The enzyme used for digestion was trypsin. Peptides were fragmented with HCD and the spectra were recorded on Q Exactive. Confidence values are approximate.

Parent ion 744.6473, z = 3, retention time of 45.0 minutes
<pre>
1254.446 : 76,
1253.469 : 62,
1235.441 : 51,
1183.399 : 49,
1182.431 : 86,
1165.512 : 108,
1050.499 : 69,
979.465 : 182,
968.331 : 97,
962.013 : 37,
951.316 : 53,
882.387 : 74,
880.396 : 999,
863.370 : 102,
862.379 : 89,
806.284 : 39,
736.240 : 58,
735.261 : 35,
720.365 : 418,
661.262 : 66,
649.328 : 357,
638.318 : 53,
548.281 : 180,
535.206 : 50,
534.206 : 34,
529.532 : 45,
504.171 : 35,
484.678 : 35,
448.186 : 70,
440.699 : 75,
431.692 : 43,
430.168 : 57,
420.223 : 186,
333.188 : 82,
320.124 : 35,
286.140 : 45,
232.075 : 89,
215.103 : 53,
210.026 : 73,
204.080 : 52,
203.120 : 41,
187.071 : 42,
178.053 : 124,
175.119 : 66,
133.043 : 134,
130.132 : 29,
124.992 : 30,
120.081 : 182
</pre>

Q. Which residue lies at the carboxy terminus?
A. Arginine, i.e. R.

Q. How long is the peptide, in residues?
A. Residue count: 22.

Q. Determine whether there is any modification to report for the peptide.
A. Yes, modified as follows: carbamidomethylation on C9 and carbamidomethylation on C15.

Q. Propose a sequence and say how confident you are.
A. DGFGASGSC(+57.02)EVDAVC(+57.02)ATQSGTR
Conf.: 99%

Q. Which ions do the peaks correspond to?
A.
175.119 y1
333.188 y3
420.223 y4
548.281 y5
649.328 y6
720.365 y7
880.396 y8
440.699 y8^2
979.465 y9
1050.499 y10
1165.512 y11
320.124 b3
448.186 b5
535.206 b6
968.331 b10
1182.431 b12
1253.469 b13
862.379 y8-H2O
863.370 y8-NH3
431.692 y8-H2O^2
430.168 b5-H2O
661.262 b8-H2O
1235.441 b13-H2O
187.071 internal DA
204.080 internal C(+57.02)A-CO
215.103 internal VD
232.075 internal C(+57.02)A
286.140 internal VDA
120.081 imm(F)
133.043 imm(C(cam))

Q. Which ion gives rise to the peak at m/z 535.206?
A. The ion b6 gives the peak at m/z 535.206; it corresponds to the first 6 residues (DGFGAS), charge 1+.